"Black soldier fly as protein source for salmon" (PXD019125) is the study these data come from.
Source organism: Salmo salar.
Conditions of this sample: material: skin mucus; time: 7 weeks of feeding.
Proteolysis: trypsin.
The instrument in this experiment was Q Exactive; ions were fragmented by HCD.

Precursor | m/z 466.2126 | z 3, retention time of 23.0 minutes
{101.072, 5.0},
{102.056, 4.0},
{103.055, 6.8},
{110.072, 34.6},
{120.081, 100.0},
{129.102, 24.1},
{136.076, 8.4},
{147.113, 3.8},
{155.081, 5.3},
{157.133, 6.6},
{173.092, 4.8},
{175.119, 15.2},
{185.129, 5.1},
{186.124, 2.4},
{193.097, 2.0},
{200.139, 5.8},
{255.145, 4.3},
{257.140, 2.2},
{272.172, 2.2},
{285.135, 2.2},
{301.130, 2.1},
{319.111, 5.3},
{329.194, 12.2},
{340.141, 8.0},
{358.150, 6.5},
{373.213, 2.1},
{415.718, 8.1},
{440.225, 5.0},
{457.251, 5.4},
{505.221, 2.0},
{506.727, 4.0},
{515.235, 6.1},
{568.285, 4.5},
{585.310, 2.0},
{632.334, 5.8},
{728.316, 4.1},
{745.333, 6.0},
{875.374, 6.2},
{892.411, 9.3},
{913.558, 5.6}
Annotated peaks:
y1: 175.119
y2: 272.172
y3: 329.194
y4: 457.251
y5: 585.310
y6: 745.333
y7: 892.411
y8^2: 515.235
b4: 505.221
y2-17: 255.145
y4-17: 440.225
y5-17: 568.285
y6-17: 728.316
y7-17: 875.374
y8-17^2: 506.727
GP internal: 155.081
HF-28 internal: 257.140
HF internal: 285.135
YH internal: 301.130
GYH internal: 358.150
immonium Q: 101.072
immonium H: 110.072
immonium F: 120.081
immonium Y: 136.076
Top candidate: FGYHFC(cam)QQGPR [0.99]
Mods: carbamidomethylation on C6 | Molecular formula: C63H85N19O16S | Cleavages seen: 8 of 10 | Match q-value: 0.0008 | Neutral mass: 1395.616 Da